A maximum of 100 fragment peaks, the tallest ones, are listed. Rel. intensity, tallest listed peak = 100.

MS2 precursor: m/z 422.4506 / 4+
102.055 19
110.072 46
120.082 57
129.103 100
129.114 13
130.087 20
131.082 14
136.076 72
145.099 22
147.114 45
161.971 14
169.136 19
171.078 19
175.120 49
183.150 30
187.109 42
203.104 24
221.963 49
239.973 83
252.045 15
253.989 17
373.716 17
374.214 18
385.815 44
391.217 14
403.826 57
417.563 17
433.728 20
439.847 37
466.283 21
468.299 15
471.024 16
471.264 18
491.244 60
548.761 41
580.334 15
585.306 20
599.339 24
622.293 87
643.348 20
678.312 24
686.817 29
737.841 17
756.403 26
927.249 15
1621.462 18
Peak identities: y1 = 175.120, y3 = 466.283, y6++ = 433.728, y7++ = 491.244, y8++ = 548.761, y9++ = 622.293, y10++ = 686.817, imm. E = 102.055, imm. F = 120.082, imm. R = 129.114, imm. Y = 136.076
Proposed peptide: VNTEFDDREDKYR [0.99]
Theoretical neutral mass: 1685.7645 Da | Explained intensity: 32%

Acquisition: The sample analysed here came from Saccharomyces cerevisiae. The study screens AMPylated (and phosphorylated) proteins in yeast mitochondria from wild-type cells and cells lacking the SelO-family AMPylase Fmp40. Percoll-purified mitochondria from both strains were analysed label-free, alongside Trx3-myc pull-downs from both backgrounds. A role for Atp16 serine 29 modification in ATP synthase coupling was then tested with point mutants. The sample: material: mitochondria; genotype: fmp40 deletion; method: Orbitrap Exploris 480, DDA positive mode. The proteins were cleaved with trypsin. MS2 fragmentation method: HCD.